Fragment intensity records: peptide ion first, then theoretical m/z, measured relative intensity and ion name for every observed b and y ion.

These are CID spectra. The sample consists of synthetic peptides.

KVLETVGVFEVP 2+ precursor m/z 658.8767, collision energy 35
215.139 : 3 = y2
228.171 : 1 = b2
341.255 : 2 = b3
344.182 : 1 = y3
364.221 : 1 = b7²⁺
470.297 : 9 = b4
487.289 : 1 = b9²⁺
491.250 : 11 = y4
551.811 : 28 = b10²⁺
571.345 : 4 = b5
590.318 : 1 = y5
601.345 : 100 = b11²⁺
647.340 : 4 = y6
670.413 : 6 = b6
727.435 : 1 = b7
746.408 : 1 = y7
826.503 : 26 = b8
847.456 : 2 = y8
973.572 : 4 = b9
976.499 : 1 = y9
1089.583 : 1 = y10
1102.614 : 22 = b10
1188.651 : 1 = y11
1201.683 : 57 = b11

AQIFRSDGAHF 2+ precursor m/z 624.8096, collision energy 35
200.103 : 3 = b2
303.145 : 10 = y2
313.187 : 3 = b3
317.135 : 1 = y6²⁺
352.198 : 1 = b6²⁺
374.182 : 1 = y3
395.186 : 1 = y7²⁺
431.204 : 15 = y4
438.222 : 1 = b8²⁺
460.255 : 11 = b4
468.720 : 4 = y8²⁺
525.262 : 10 = y9²⁺
542.270 : 100 = b10²⁺
546.231 : 3 = y5
589.291 : 12 = y10²⁺
616.357 : 36 = b5
633.263 : 1 = y6
703.389 : 2 = b6
789.364 : 3 = y7
818.416 : 22 = b7
875.437 : 3 = b8
936.432 : 6 = y8
946.474 : 38 = b9
1049.516 : 5 = y9
1083.533 : 3 = b10
1177.575 : 1 = y10

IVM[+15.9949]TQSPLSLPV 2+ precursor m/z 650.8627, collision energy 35
213.160 : 1 = b2
215.139 : 56 = y2
328.223 : 9 = y3
360.195 : 5 = b3
415.255 : 4 = y4
461.243 : 3 = b4
528.339 : 1 = y5
589.301 : 43 = b5
625.392 : 30 = y6
676.333 : 17 = b6
712.424 : 52 = y7
773.386 : 1 = b7
840.483 : 2 = y8
886.470 : 11 = b8
941.530 : 4 = y9
973.502 : 9 = b9
1086.586 : 100 = b10
1088.566 : 2 = y10
1183.639 : 1 = b11

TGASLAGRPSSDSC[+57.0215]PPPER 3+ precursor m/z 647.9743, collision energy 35
201.111 : 1 = y3²⁺
230.114 : 3 = b3
249.637 : 2 = y4²⁺
298.164 : 27 = y5²⁺
304.162 : 1 = y2
317.146 : 4 = b4
357.698 : 2 = b8²⁺
378.179 : 5 = y6²⁺
401.214 : 3 = y3
421.695 : 2 = y7²⁺
430.230 : 14 = b5
479.208 : 1 = y8²⁺
493.257 : 1 = b11²⁺
498.267 : 12 = y4
501.267 : 13 = b6
522.724 : 2 = y9²⁺
550.770 : 4 = b12²⁺
558.288 : 1 = b7
566.240 : 2 = y10²⁺
594.286 : 9 = b13²⁺
595.320 : 95 = y5
614.767 : 20 = y11²⁺
674.302 : 65 = b14²⁺
692.817 : 4 = y12²⁺
714.389 : 14 = b8
721.328 : 100 = y13²⁺
722.828 : 26 = b15²⁺
755.350 : 6 = y6
771.354 : 1 = b16²⁺
811.442 : 1 = b9
842.383 : 4 = y7
884.402 : 2 = b18²⁺
898.474 : 2 = b10
920.934 : 1 = y18²⁺
957.409 : 1 = y8
985.506 : 1 = b11
1044.442 : 1 = y9
1100.533 : 3 = b12
1187.565 : 3 = b13
1228.526 : 1 = y11
1347.596 : 8 = b14

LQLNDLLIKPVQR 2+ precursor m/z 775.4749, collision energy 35
242.150 : 6 = b2
303.178 : 6 = y2
355.234 : 4 = b3
402.246 : 2 = y3
427.285 : 2 = y7²⁺
469.277 : 4 = b4
483.827 : 5 = y8²⁺
499.299 : 100 = y4
526.329 : 3 = b9²⁺
541.340 : 3 = y9²⁺
584.304 : 12 = b5
598.362 : 16 = y10²⁺
624.390 : 5 = b11²⁺
627.394 : 84 = y5
654.904 : 41 = y11²⁺
688.419 : 4 = b12²⁺
697.388 : 20 = b6
718.933 : 13 = y12²⁺
740.478 : 61 = y6
810.472 : 30 = b7
853.562 : 42 = y7
923.556 : 21 = b8
966.646 : 32 = y8
1051.651 : 6 = b9
1081.673 : 13 = y9
1148.704 : 1 = b10
1195.716 : 10 = y10
1247.772 : 3 = b11
1308.800 : 14 = y11
1375.831 : 6 = b12
1436.858 : 1 = y12

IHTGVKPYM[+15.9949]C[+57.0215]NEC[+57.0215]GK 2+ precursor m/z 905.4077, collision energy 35
352.198 : 8 = b3
364.165 : 12 = y3
367.221 : 1 = b7²⁺
409.219 : 2 = b4
493.208 : 3 = y4
508.288 : 33 = b5
539.194 : 1 = y8²⁺
602.286 : 1 = b10²⁺
607.250 : 4 = y5
636.383 : 18 = b6
651.767 : 2 = y10²⁺
659.308 : 1 = b11²⁺
723.829 : 2 = b12²⁺
729.812 : 5 = y12²⁺
733.436 : 2 = b7
767.281 : 7 = y6
780.336 : 57 = y13²⁺
803.844 : 6 = b13²⁺
832.355 : 17 = b14²⁺
848.866 : 11 = y14²⁺
896.499 : 85 = b8
914.316 : 2 = y7
1043.534 : 5 = b9
1077.380 : 3 = y8
1174.433 : 100 = y9
1203.565 : 3 = b10
1302.528 : 30 = y10
1317.608 : 5 = b11
1401.596 : 2 = y11
1446.650 : 10 = b12
1458.617 : 15 = y12
1559.665 : 13 = y13
1606.681 : 1 = b13
1663.703 : 1 = b14

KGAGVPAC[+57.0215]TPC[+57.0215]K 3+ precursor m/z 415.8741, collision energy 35
129.084 : 4 = b3²⁺
147.113 : 2 = y1
154.075 : 1 = y2²⁺
186.124 : 3 = b2
202.602 : 2 = y3²⁺
207.129 : 1 = b5²⁺
253.126 : 6 = y4²⁺
255.655 : 32 = b6²⁺
257.161 : 6 = b3
291.174 : 26 = b7²⁺
307.143 : 2 = y2
314.182 : 3 = b4
333.141 : 19 = y5²⁺
368.659 : 1 = y6²⁺
371.189 : 44 = b8²⁺
404.196 : 100 = y3
413.251 : 4 = b5
421.713 : 7 = b9²⁺
466.720 : 5 = y8²⁺
470.239 : 1 = b10²⁺
495.231 : 6 = y9²⁺
505.244 : 40 = y4
510.303 : 1 = b6
530.749 : 1 = y10²⁺
550.255 : 10 = b11²⁺
559.260 : 3 = y11²⁺
581.341 : 14 = b7
665.275 : 22 = y5
736.312 : 4 = y6
741.371 : 3 = b8
833.364 : 1 = y7
842.419 : 1 = b9

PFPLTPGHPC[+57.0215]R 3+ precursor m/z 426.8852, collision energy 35
168.078 : 1 = y2²⁺
175.119 : 1 = y1
216.605 : 1 = y3²⁺
245.128 : 25 = b2
285.134 : 1 = y4²⁺
313.645 : 3 = y5²⁺
335.150 : 1 = y2
342.181 : 8 = b3
362.171 : 3 = y6²⁺
412.695 : 8 = y7²⁺
424.227 : 1 = b8²⁺
432.202 : 2 = y3
455.265 : 1 = b4
469.237 : 2 = y8²⁺
472.753 : 1 = b9²⁺
517.764 : 100 = y9²⁺
552.768 : 1 = b10²⁺
556.313 : 1 = b5
569.261 : 1 = y4
591.298 : 7 = y10²⁺
626.283 : 1 = y5
653.366 : 4 = b6
710.387 : 1 = b7
723.336 : 4 = y6
824.383 : 1 = y7
847.446 : 1 = b8
937.467 : 1 = y8
1034.520 : 1 = y9

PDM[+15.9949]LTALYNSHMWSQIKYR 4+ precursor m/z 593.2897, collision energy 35
175.119 : 2 = y1
213.087 : 11 = b2
236.478 : 1 = y5³⁺
265.489 : 1 = y6³⁺
290.184 : 5 = y4²⁺
327.515 : 2 = y7³⁺
338.182 : 11 = y2
354.214 : 2 = y5²⁺
360.122 : 23 = b3
371.195 : 4 = y8³⁺
397.730 : 5 = y6²⁺
416.882 : 21 = y9³⁺
445.892 : 16 = y10³⁺
466.277 : 33 = y3
473.206 : 22 = b4
483.907 : 23 = y11³⁺
490.769 : 19 = y7²⁺
538.261 : 42 = y12³⁺
556.289 : 52 = y8²⁺
574.254 : 27 = b5
575.956 : 40 = y13³⁺
579.361 : 31 = y4
599.635 : 8 = y14³⁺
624.819 : 47 = y9²⁺
630.290 : 8 = b11²⁺
633.317 : 50 = y15³⁺
645.291 : 32 = b6
668.335 : 48 = y10²⁺
671.012 : 18 = y16³⁺
695.810 : 8 = b12²⁺
707.420 : 17 = y5
720.024 : 39 = y17³⁺
725.356 : 77 = y11²⁺
732.680 : 7 = b18³⁺
758.366 : 56 = y18³⁺
758.375 : 56 = b7
788.850 : 6 = b13²⁺
794.452 : 10 = y6
806.888 : 100 = y12²⁺
832.366 : 12 = b14²⁺
863.430 : 44 = y13²⁺
896.395 : 5 = b15²⁺
898.949 : 41 = y14²⁺
921.439 : 6 = b8
949.473 : 52 = y15²⁺
952.937 : 1 = b16²⁺
980.531 : 6 = y7
1006.015 : 18 = y16²⁺
1016.985 : 2 = b17²⁺
1035.482 : 2 = b9
1111.572 : 4 = y8
1122.514 : 1 = b10
1259.573 : 1 = b11
1449.706 : 1 = y11

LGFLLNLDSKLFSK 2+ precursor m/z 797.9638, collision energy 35
234.145 : 4 = y2
318.181 : 27 = b3
381.213 : 16 = y3
431.265 : 19 = b4
469.271 : 1 = y8²⁺
494.297 : 15 = y4
526.293 : 5 = y9²⁺
544.349 : 9 = b5
551.319 : 1 = b10²⁺
582.835 : 10 = y10²⁺
607.861 : 1 = b11²⁺
622.392 : 6 = y5
639.377 : 23 = y11²⁺
658.392 : 6 = b6
681.395 : 1 = b12²⁺
709.424 : 36 = y6
712.911 : 26 = y12²⁺
741.422 : 19 = y13²⁺
771.476 : 9 = b7
824.451 : 42 = y7
886.503 : 12 = b8
937.535 : 37 = y8
973.535 : 3 = b9
1051.578 : 100 = y9
1101.630 : 10 = b10
1164.662 : 54 = y10
1214.714 : 18 = b11
1277.746 : 7 = y11
1361.783 : 23 = b12
1424.815 : 1 = y12
1448.815 : 7 = b13
1481.836 : 1 = y13

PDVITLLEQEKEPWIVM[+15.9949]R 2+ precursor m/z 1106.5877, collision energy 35
312.155 : 1 = b3
322.154 : 1 = y2
421.223 : 1 = y3
425.239 : 1 = b4
526.287 : 1 = b5
534.307 : 1 = y4
602.313 : 1 = y9²⁺
633.851 : 1 = b11²⁺
639.371 : 3 = b6
666.342 : 1 = y10²⁺
698.372 : 1 = b12²⁺
720.386 : 1 = y5
752.455 : 3 = b7
787.406 : 1 = y12²⁺
817.439 : 18 = y6
843.948 : 1 = y13²⁺
881.498 : 3 = b8
894.472 : 2 = y14²⁺
896.480 : 1 = b15²⁺
946.014 : 1 = b16²⁺
946.482 : 10 = y7
951.014 : 1 = y15²⁺
1000.548 : 8 = y16²⁺
1009.556 : 4 = b9
1019.532 : 1 = b17²⁺
1074.576 : 100 = y8
1138.599 : 6 = b10
1203.619 : 5 = y9
1266.694 : 5 = b11
1331.678 : 6 = y10
1395.737 : 19 = b12
1460.720 : 7 = y11
1492.789 : 1 = b13
1573.804 : 5 = y12
1678.869 : 1 = b14
1686.888 : 2 = y13
1787.936 : 2 = y14
1791.953 : 4 = b15
1891.021 : 2 = b16
1901.020 : 1 = y15